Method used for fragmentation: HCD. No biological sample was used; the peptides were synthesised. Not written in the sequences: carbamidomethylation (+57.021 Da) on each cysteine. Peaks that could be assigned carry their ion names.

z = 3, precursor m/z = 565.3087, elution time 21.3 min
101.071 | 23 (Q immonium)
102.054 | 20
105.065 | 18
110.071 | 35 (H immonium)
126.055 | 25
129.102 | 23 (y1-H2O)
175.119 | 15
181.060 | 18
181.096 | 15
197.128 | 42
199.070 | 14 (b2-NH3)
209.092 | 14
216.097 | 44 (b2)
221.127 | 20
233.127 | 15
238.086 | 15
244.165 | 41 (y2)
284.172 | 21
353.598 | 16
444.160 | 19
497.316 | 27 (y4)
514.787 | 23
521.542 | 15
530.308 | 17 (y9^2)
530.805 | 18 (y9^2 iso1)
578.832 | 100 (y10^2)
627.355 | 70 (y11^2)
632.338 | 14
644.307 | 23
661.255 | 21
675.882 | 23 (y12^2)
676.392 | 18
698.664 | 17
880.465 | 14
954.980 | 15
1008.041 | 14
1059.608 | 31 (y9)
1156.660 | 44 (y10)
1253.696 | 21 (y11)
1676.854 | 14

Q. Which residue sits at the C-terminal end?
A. Residue: lysine (K).

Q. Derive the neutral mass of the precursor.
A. Neutral mass = 3 × (m/z − 1.00728) = 1692.904 Da.

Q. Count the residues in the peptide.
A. It contains 15 residues.

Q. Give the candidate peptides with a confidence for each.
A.
* SQQPPPPSQHLPRPK (99%)